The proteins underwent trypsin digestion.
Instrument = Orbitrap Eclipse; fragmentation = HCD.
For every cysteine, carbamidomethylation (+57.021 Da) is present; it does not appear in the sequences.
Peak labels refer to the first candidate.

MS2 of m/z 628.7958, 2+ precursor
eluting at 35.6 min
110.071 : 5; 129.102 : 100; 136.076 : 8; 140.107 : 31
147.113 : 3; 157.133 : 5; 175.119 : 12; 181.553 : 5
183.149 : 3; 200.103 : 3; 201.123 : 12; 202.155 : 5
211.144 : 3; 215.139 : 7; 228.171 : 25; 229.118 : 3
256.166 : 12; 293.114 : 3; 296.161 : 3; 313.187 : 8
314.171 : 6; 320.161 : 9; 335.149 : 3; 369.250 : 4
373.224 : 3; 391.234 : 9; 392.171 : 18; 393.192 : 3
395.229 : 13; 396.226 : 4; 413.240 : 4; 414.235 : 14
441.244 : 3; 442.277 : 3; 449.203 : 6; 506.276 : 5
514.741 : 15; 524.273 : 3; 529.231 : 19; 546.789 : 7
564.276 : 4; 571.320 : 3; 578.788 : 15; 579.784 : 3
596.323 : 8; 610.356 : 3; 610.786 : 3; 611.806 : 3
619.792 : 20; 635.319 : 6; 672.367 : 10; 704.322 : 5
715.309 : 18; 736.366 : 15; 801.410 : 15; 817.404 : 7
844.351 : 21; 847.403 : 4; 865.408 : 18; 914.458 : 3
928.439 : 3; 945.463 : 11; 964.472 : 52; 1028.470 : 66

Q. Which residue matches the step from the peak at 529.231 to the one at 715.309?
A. The residue mass of tryptophan (W) is 186.079, which matches the gap of 186.078.

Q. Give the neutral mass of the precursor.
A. Applying (m/z − 1.00728) × 2 yields 1255.577 Da.

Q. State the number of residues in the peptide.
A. 9 residues in total.

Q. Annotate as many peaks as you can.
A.
y1	175.119
y2	335.149
y3	392.171
y4	529.231
y5	715.309
y6	844.351
y7	1028.470
y7++	514.741
y8++	564.276
b2	229.118
b3	413.240
b3-H2O	395.229
b4-H2O	524.273
b6-H2O	847.403
a2	201.123
p-H2O++	619.792
Imm-H	110.071

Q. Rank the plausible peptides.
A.
- EVK[Propionyl]EWHGCR (fairly confident, 90%)

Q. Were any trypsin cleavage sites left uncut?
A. No.

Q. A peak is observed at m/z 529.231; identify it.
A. Identity of m/z 529.231: y4 - the last 4 residues (HGCR), charge 1+.